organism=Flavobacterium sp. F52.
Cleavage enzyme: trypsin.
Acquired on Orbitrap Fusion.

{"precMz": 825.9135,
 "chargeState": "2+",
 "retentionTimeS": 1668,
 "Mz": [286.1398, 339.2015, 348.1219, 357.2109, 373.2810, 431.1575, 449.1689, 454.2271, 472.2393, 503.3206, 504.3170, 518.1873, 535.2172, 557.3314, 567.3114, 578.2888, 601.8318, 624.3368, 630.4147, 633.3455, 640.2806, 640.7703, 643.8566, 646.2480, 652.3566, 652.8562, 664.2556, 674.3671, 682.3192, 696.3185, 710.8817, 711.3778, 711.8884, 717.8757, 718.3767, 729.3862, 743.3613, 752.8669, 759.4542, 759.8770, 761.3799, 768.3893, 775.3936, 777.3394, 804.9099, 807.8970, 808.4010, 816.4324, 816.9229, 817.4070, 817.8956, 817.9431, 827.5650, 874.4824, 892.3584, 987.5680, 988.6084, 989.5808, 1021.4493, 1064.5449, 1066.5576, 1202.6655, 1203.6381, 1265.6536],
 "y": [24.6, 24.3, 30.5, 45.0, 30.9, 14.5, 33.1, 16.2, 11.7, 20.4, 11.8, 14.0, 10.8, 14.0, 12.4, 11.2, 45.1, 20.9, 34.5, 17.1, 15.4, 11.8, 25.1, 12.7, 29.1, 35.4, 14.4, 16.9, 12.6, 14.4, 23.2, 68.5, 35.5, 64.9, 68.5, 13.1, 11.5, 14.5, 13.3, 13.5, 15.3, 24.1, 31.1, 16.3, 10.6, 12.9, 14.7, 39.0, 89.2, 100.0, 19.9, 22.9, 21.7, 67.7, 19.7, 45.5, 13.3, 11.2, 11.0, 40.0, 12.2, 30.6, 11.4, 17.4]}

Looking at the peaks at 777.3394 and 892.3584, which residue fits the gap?
It works out to 115.0190, which fits aspartate (D) (residue mass 115.0269).

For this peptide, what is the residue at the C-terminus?
Lysine (K).

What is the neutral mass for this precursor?
Neutral mass = 2 × (m/z − 1.00728) = 1649.812 Da.

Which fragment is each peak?
348.1219 → b3
373.2810 → y3
431.1575 → b4-H2O
449.1689 → b4
518.1873 → b5-H2O
601.8318 → y10++
630.4147 → y5
646.2480 → b6-H2O
652.3566 → y11++
652.8562 → y11++ iso1
664.2556 → b6
696.3185 → b12++
717.8757 → y12++
718.3767 → y12++ iso1
752.8669 → b13++
759.4542 → y6
775.3936 → y13++
777.3394 → b7
817.4070 → p-NH3++
874.4824 → y7
892.3584 → b8
987.5680 → y8
1202.6655 → y10

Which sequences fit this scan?
TDMTSQLDEKELLK
Posterior probability: 0.99

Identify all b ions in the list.
b3, b4, b6, b7, b8, b12 and b13.

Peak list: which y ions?
y3, y5, y6, y7, y8, y10, y11, y12 and y13.

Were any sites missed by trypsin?
1; cleavage was missed after K10.

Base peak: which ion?
m/z 817.4070 is due to p-NH3++, that is, the whole peptide after loss of ammonia.